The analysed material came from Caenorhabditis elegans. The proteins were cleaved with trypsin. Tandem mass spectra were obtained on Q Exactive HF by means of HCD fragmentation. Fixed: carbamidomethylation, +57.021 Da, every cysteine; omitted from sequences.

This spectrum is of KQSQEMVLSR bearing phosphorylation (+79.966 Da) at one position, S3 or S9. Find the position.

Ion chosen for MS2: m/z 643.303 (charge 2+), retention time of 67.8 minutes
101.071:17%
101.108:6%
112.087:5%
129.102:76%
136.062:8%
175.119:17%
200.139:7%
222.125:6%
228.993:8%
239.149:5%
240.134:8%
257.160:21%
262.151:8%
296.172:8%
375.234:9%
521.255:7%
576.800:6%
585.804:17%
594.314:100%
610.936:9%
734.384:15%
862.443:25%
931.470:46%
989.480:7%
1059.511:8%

S3 is the site: KQS[Phospho]QEMVLSR. y3 at 375.234, y6 at 734.384 and y7 at 862.443 can be explained by S3 but not by S9.

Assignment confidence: 99%
Peak annotations:
- 101.071: imm(Q)
- 101.108: a1
- 112.087: imm(R-17)
- 175.119: y1
- 239.149: b2-18
- 240.134: b2-17
- 257.160: b2
- 262.151: y2
- 375.234: y3
- 594.314: precursor-98^2
- 734.384: y6
- 862.443: y7
- 931.470: y8-98